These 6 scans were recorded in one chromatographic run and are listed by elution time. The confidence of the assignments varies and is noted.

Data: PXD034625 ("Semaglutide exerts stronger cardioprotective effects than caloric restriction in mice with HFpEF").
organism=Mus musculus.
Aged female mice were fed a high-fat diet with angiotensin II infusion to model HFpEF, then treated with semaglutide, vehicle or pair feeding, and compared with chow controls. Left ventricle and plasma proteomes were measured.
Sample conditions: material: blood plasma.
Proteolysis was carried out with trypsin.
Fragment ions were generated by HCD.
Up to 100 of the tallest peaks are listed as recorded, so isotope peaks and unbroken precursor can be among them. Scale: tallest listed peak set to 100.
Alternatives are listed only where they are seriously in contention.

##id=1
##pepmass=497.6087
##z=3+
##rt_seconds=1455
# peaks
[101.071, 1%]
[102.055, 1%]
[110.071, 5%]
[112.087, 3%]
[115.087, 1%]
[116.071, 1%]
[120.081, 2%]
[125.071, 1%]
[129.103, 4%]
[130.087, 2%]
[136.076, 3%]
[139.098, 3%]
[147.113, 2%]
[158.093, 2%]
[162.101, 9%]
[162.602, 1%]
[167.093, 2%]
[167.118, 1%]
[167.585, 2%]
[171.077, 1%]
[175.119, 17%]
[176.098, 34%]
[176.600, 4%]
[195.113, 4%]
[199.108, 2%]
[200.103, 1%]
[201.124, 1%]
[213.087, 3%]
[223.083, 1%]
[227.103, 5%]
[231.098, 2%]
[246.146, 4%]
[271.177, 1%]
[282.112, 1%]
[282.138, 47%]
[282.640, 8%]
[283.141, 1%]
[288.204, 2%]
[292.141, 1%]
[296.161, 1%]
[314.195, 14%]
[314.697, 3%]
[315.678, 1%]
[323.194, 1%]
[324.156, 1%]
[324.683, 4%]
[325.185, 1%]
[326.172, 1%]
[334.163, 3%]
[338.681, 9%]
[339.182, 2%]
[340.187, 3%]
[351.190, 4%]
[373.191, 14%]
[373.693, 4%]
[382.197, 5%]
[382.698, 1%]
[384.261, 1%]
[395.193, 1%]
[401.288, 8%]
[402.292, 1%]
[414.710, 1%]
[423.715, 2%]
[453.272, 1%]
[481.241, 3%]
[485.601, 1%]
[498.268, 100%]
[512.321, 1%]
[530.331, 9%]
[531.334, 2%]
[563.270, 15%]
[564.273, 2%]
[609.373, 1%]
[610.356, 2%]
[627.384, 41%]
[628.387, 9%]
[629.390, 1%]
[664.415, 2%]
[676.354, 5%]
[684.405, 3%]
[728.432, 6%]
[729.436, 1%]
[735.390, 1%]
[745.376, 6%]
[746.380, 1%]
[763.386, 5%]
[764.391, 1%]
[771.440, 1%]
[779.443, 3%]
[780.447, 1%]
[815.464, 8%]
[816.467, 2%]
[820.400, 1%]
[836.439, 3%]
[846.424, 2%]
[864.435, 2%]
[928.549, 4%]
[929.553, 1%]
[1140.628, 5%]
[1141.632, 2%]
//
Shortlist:
1) [+57.0215]-RHPDLSTPELLR [low, 45%]
2) RH[+57.0215]PDLSTPELLR [very low, 30%]
The fragments leave the site open.
Marked peaks (best match): 102.055 (imm. E), 110.071 (imm. H), 112.087 (imm. R-NH3), 158.093 (y1-NH3), 167.093 (b2-H2O^2+), 167.585 (b2-NH3^2+), 175.119 (y1), 176.098 (b2^2+), 176.600 (b2^2+ isotope), 199.108 (internal TP), 201.124 (internal LS), 213.087 (internal PD), 227.103 (internal PE), 271.177 (y2-NH3), 282.138 (b4^2+), 282.640 (b4^2+ isotope), 283.141 (b4^2+ 2nd isotope), 288.204 (y2), 314.195 (y5^2+), 314.697 (y5^2+ isotope), 323.194 (a2), 326.172 (internal PDL), 334.163 (b2-NH3), 338.681 (b5^2+), 339.182 (b5^2+ isotope), 340.187 (internal PEL), 351.190 (b2), 373.191 (b6-H2O^2+), 373.693 (b6-H2O^2+ isotope), 382.197 (b6^2+), 382.698 (b6^2+ isotope), 384.261 (y3-NH3), 401.288 (y3), 402.292 (y3 isotope), 423.715 (b7-H2O^2+), 453.272 (internal PELL), 512.321 (y4-H2O), 530.331 (y4), 531.334 (y4 isotope), 563.270 (b4), 564.273 (b4 isotope), 609.373 (y5-H2O), 610.356 (y5-NH3), 627.384 (y5), 628.387 (y5 isotope), 629.390 (y5 2nd isotope), 676.354 (b5), 728.432 (y6), 729.436 (y6 isotope), 735.390 (a6), 745.376 (b6-H2O), 746.380 (b6-H2O isotope), 763.386 (b6), 764.391 (b6 isotope), 815.464 (y7), 816.467 (y7 isotope), 836.439 (a7), 846.424 (b7-H2O), 864.435 (b7), 928.549 (y8), 929.553 (y8 isotope), 1140.628 (y10), 1141.632 (y10 isotope)

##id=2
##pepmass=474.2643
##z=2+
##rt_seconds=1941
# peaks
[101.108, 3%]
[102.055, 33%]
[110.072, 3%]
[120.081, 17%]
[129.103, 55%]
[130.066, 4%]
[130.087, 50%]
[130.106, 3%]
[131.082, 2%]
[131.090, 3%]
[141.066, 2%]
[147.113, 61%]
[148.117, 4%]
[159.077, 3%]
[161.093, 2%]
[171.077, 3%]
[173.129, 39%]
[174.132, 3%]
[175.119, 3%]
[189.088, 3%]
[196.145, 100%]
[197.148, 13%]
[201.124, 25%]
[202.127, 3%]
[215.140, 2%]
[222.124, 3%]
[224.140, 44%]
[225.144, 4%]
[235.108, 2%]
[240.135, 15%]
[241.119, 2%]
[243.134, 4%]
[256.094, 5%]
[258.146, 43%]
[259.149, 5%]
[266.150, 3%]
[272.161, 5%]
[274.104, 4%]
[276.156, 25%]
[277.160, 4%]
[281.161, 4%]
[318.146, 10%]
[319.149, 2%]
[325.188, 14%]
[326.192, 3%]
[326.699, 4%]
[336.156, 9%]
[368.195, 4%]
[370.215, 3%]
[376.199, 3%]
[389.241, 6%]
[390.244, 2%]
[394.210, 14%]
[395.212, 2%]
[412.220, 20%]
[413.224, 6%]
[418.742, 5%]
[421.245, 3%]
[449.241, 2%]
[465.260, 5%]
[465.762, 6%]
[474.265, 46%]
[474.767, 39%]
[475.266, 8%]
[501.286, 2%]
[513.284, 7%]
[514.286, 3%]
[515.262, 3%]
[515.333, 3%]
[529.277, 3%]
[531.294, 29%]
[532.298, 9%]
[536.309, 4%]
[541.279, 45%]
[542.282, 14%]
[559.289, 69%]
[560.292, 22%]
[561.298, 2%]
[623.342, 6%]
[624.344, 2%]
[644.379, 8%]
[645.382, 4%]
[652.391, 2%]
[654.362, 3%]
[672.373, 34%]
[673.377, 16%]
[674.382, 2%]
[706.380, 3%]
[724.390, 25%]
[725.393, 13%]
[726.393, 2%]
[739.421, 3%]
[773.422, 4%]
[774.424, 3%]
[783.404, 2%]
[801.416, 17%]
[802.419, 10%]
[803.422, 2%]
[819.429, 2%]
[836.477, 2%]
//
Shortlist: no reliable match

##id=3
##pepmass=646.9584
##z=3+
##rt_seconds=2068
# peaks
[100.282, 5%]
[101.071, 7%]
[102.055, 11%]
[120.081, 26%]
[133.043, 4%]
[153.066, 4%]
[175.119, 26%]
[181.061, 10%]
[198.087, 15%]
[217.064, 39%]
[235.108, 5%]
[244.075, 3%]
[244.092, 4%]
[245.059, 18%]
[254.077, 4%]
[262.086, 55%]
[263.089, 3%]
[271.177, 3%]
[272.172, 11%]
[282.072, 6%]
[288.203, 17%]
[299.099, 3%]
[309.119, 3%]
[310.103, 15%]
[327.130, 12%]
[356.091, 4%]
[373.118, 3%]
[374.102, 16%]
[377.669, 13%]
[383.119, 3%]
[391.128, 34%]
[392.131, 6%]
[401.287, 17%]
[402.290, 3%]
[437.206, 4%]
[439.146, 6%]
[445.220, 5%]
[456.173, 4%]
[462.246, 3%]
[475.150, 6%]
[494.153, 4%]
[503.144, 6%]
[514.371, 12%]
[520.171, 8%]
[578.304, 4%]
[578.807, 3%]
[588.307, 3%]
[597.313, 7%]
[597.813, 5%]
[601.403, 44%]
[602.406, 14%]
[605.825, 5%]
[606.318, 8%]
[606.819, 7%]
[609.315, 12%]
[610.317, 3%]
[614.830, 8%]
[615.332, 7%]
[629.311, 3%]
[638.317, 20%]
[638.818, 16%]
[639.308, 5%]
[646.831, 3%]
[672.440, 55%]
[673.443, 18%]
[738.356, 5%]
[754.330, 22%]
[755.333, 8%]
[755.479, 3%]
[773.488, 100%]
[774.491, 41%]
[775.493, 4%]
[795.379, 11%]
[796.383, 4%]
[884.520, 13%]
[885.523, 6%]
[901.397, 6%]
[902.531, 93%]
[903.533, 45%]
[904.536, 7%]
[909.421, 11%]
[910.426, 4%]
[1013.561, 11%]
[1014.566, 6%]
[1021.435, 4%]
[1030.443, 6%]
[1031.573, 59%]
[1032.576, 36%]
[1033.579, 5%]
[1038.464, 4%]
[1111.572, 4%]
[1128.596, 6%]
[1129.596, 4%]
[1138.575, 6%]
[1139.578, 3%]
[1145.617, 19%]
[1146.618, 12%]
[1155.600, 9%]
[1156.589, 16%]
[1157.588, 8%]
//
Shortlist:
1) C[+57.0215]PRPQDFENGEFW[+3.9949]PR [high, 90%]
Intensity explained: 16% | Cleavages seen: 10 of 14 | Stretches of unproven order: C1-Q5
Marked peaks: 101.071 (imm. Q), 102.055 (imm. E), 120.081 (imm. F), 133.043 (a1), 175.119 (y1), 272.172 (y2), 377.669 (b6^2+), 445.220 (y3-NH3), 462.246 (y3), 609.315 (y4), 610.317 (y4 isotope), 639.308 (b5), 738.356 (y5), 754.330 (b6), 755.333 (b6 isotope), 795.379 (y6), 796.383 (y6 isotope), 901.397 (b7), 909.421 (y7), 910.426 (y7 isotope), 1021.435 (y8-NH3), 1030.443 (b8), 1038.464 (y8)

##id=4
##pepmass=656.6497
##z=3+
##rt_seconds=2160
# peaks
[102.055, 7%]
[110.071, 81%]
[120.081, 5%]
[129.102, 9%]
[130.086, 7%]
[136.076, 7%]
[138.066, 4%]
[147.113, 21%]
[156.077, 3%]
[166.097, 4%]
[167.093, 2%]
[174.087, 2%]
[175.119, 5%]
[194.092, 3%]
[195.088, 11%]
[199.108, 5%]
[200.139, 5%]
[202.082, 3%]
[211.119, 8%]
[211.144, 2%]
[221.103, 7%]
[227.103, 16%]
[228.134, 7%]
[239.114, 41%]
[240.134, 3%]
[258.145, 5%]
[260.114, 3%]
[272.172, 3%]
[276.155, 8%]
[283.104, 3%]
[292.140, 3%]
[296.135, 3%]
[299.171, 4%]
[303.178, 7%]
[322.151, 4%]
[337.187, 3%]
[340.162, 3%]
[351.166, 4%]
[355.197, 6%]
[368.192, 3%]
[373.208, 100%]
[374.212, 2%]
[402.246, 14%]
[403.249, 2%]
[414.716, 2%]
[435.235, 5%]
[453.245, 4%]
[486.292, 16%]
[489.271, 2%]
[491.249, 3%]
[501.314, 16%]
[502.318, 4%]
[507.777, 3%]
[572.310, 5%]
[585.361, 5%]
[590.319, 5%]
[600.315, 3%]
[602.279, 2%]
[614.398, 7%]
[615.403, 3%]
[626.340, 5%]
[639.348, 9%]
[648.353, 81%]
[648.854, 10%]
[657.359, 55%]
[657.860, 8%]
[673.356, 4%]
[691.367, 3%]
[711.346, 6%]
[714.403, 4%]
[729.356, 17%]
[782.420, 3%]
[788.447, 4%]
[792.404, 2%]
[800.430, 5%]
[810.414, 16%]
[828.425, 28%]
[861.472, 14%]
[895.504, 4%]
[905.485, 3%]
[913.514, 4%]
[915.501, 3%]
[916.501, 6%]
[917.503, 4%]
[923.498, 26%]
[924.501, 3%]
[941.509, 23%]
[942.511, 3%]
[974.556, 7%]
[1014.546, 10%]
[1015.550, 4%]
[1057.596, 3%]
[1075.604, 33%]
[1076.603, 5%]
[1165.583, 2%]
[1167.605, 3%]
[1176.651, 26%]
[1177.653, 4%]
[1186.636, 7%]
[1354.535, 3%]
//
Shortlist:
1) NSYPH[+57.0215]FYDGSEIVVAGR [moderate, 70%]
Marked peaks: 102.055 (imm. E), 110.071 (imm. H), 120.081 (imm. F), 136.076 (imm. Y), 174.087 (a2), 175.119 (y1), 202.082 (b2), 303.178 (y3), 402.246 (y4), 403.249 (y4 isotope), 501.314 (y5), 502.318 (y5 isotope), 614.398 (y6), 615.403 (y6 isotope), 1165.583 (y11), 1354.535 (b11)

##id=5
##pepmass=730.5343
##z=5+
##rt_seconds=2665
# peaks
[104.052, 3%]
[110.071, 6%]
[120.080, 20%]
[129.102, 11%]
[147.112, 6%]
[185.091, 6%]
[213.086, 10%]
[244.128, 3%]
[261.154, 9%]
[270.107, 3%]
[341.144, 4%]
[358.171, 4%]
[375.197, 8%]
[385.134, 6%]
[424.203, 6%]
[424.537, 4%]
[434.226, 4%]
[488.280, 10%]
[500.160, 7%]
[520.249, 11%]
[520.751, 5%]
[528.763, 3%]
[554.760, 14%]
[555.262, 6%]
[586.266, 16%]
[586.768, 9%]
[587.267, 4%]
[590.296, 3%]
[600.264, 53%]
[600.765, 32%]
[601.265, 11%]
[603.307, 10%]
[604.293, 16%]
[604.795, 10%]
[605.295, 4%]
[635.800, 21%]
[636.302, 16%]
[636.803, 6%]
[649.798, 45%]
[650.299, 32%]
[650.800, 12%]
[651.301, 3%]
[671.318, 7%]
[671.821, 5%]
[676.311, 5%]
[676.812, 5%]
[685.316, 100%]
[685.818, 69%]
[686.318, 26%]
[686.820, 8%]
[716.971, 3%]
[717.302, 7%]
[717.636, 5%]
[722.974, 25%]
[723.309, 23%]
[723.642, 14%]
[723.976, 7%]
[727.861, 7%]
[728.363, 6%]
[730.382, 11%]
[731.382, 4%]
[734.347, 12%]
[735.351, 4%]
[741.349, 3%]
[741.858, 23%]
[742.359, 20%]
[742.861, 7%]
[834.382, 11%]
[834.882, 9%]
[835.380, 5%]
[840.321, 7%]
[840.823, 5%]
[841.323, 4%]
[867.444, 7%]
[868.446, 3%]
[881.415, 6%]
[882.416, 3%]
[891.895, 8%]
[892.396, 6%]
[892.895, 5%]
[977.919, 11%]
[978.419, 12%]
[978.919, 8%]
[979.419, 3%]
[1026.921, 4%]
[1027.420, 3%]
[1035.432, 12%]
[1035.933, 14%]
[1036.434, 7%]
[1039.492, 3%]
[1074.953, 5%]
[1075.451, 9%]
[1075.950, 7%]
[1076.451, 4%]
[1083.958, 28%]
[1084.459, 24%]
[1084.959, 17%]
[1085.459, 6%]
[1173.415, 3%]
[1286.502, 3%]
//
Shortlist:
1) ERFPSLHGDC[+57.0215]VALPN[+0.9840]GDDGEC[+57.0215]RGNLFMDINNK [very high, 98%]
Intensity explained: 81% | Cleavages seen: 18 of 31 | Stretches of unproven order: E1-H7, G8-D9, G16-D17, G19-E20, C21-L25
Marked peaks: 104.052 (imm. M), 110.071 (imm. H), 120.080 (imm. F), 129.102 (y1-H2O), 147.112 (y1), 185.091 (internal PS), 213.086 (internal PN[+0.9840]), 244.128 (y2-NH3), 261.154 (y2), 270.107 (internal PN[+0.9840]G), 358.171 (y3-NH3), 375.197 (y3), 385.134 (internal PN[+0.9840]GD), 434.226 (b7^2+), 488.280 (y4), 500.160 (internal PN[+0.9840]GDD), 520.249 (b9^2+), 520.751 (b9^2+ isotope), 600.264 (b10^2+), 600.765 (b10^2+ isotope), 601.265 (b10^2+ 2nd isotope), 603.307 (y5), 649.798 (b11^2+), 650.299 (b11^2+ isotope), 650.800 (b11^2+ 2nd isotope), 651.301 (b11^2+ 3rd isotope), 676.311 (b12-H2O^2+), 676.812 (b12-H2O^2+ isotope), 685.316 (b12^2+), 685.818 (b12^2+ isotope), 686.318 (b12^2+ 2nd isotope), 686.820 (b12^2+ 3rd isotope), 722.974 (y19^3+), 723.309 (y19^3+ isotope), 723.642 (y19^3+ 2nd isotope), 723.976 (y19^3+ 3rd isotope), 734.347 (y6), 735.351 (y6 isotope), 741.349 (y12^2+), 741.858 (b13^2+), 742.359 (b13^2+ isotope), 742.861 (b13^2+ 2nd isotope), 834.382 (y14^2+), 834.882 (y14^2+ isotope), 835.380 (y14^2+ 2nd isotope), 867.444 (b7), 868.446 (b7 isotope), 881.415 (y7), 882.416 (y7 isotope), 891.895 (y15^2+), 892.396 (y15^2+ isotope), 892.895 (y15^2+ 2nd isotope), 977.919 (y17^2+), 978.419 (y17^2+ isotope), 978.919 (y17^2+ 2nd isotope), 979.419 (y17^2+ 3rd isotope), 1026.921 (y18-NH3^2+), 1027.420 (y18-NH3^2+ isotope), 1035.432 (y18^2+), 1035.933 (y18^2+ isotope), 1036.434 (y18^2+ 2nd isotope), 1039.492 (b9), 1074.953 (y19-H2O^2+), 1075.451 (y19-H2O^2+ isotope), 1075.950 (y19-H2O^2+ 2nd isotope), 1076.451 (y19-H2O^2+ 3rd isotope), 1083.958 (y19^2+), 1084.459 (y19^2+ isotope), 1084.959 (y19^2+ 2nd isotope), 1085.459 (y19^2+ 3rd isotope)

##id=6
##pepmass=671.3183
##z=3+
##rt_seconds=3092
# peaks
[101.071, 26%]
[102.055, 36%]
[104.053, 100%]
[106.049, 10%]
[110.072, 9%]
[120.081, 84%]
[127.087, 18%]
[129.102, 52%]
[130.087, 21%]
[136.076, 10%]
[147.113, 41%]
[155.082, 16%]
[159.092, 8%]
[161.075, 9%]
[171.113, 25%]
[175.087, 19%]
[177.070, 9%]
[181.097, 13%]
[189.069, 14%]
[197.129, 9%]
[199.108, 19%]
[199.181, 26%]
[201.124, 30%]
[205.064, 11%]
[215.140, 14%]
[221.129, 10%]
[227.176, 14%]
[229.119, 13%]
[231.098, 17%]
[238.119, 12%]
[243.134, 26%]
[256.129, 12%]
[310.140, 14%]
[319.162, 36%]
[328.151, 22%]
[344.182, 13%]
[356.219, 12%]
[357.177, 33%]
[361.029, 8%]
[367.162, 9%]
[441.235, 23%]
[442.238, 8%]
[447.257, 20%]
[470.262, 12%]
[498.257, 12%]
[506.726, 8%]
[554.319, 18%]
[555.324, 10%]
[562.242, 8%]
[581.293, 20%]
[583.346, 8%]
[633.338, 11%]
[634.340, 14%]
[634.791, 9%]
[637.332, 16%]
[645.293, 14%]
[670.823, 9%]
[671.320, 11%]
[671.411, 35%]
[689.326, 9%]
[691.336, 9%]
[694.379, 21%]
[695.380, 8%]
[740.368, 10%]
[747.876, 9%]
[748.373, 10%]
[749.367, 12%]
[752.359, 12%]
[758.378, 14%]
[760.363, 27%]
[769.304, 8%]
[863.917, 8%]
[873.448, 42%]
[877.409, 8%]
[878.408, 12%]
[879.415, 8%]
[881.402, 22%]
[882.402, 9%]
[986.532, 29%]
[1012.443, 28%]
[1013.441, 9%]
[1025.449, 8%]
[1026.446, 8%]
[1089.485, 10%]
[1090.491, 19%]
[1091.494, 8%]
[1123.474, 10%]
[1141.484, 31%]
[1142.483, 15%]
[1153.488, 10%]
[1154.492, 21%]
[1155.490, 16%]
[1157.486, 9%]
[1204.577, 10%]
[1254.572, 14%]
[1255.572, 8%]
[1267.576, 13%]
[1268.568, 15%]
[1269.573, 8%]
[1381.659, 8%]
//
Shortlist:
1) M[+15.9949]GPTELLIEMEDW[+3.9949]KGDK [moderate, 75%]
2) MGP[+15.9949]TELLIEMEDW[+3.9949]KGDK [very low, 10%]
The fragments leave the site open.
Marked peaks (best match): 102.055 (imm. E), 104.053 (imm. M), 129.102 (y1-H2O), 130.087 (y1-NH3), 147.113 (y1), 159.092 (imm. W), 177.070 (a2), 205.064 (b2), 238.119 (b3-CH4SO), 256.129 (internal GPT), 310.140 (internal PTE-H2O), 319.162 (y3), 328.151 (internal PTE), 344.182 (internal TEL), 356.219 (internal ELL), 441.235 (internal PTEL), 442.238 (internal PTEL isotope), 447.257 (y4), 506.726 (y8^2+), 554.319 (internal PTELL), 555.324 (internal PTELL isotope), 562.242 (y9-H2O^2+), 581.293 (b6-CH4SO), 637.332 (y5), 645.293 (b6), 671.320 (p^3+), 694.379 (b7-CH4SO), 695.380 (b7-CH4SO isotope), 740.368 (b7-H2O), 752.359 (y6), 758.378 (b7), 881.402 (y7), 882.402 (y7 isotope), 1012.443 (y8), 1013.441 (y8 isotope), 1123.474 (y9-H2O), 1141.484 (y9), 1142.483 (y9 isotope), 1254.572 (y10), 1255.572 (y10 isotope)